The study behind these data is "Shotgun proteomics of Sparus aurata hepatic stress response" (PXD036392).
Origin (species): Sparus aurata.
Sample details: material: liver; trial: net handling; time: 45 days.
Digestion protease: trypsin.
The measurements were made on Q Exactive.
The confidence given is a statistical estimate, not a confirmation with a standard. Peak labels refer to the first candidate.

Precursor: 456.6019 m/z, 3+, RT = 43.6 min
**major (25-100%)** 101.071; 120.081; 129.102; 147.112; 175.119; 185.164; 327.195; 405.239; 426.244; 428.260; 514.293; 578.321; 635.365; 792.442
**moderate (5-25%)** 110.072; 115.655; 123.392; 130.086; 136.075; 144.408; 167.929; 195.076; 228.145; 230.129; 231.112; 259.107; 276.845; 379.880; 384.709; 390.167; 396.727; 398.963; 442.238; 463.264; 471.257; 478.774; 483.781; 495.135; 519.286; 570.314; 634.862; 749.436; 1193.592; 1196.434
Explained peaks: {"y1 +R": 175.119, "y4 +PGV": 428.260, "y7++ +PQR": 405.239, "y8++ +F": 478.774, "y9++ +A": 514.293, "y10++ +Q": 578.321, "y11++ +L": 634.862, "y7-NH3": 792.442, "y7-NH3++": 396.727, "a2": 185.164, "internal-PQRPGV": 635.365, "immonium Q": 101.071, "immonium F": 120.081}
Candidate sequences:
- VLQAFPQRPGVR (prob. 99%)
Modified residues: none; Molecular formula: C62H102N20O15; Calculated monoisotopic mass: 1366.7834 Da; Backbone bonds with an ion: 7 of 11; From protein: Sepiapterin reductase (SPR, A0A671YBV4); Neutral mass: 1366.784 Da